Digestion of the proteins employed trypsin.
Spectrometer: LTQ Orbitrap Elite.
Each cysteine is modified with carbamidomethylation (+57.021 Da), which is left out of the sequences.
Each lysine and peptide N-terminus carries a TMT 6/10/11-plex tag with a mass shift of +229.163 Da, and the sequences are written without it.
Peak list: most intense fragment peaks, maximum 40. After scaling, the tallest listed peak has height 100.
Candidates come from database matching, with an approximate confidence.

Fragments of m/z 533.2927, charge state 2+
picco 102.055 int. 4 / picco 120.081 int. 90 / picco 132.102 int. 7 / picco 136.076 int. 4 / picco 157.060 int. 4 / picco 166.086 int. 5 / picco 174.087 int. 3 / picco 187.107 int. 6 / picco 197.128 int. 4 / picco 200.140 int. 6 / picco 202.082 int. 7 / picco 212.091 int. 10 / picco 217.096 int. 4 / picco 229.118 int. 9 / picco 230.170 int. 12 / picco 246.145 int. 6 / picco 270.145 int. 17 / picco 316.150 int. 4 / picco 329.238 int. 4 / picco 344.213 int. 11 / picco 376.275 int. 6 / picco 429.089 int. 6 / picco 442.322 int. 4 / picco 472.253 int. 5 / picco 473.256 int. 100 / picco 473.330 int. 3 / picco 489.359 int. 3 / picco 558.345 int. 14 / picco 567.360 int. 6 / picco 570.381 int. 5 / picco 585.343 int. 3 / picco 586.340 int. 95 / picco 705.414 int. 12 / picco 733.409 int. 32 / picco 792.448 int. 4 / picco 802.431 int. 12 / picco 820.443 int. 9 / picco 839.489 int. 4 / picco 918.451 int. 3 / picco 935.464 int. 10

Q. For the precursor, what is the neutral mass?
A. 1064.571 Da, obtained as 2 × (m/z − 1.00728).

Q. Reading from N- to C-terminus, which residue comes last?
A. Leucine or isoleucine, written L/I.

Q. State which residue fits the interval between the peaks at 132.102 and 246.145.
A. Here the gap is 114.043, a match for asparagine (N) with its residue mass of 114.043.

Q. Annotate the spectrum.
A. 102.055 (imm. E), 120.081 (imm. F), 132.102 (y1), 174.087 (int(SN-CO)), 202.082 (int(SN)), 229.118 (y2-NH3), 230.170 (intact tag), 246.145 (y2), 316.150 (y3-NH3), 344.213 (b1), 473.256 (b2), 558.345 (a3), 586.340 (b3), 705.414 (a4), 733.409 (b4), 792.448 (a5), 802.431 (b5-H2O), 820.443 (b5)

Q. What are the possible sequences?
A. NELFSNL
Probability: 0.99
Competing matches: n/a

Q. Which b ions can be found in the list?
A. b1, b2, b3, b4 and b5.

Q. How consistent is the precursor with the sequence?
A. The calculated m/z comes out at 533.2925, for an error of +0.3 ppm.

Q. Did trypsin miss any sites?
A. No site was missed.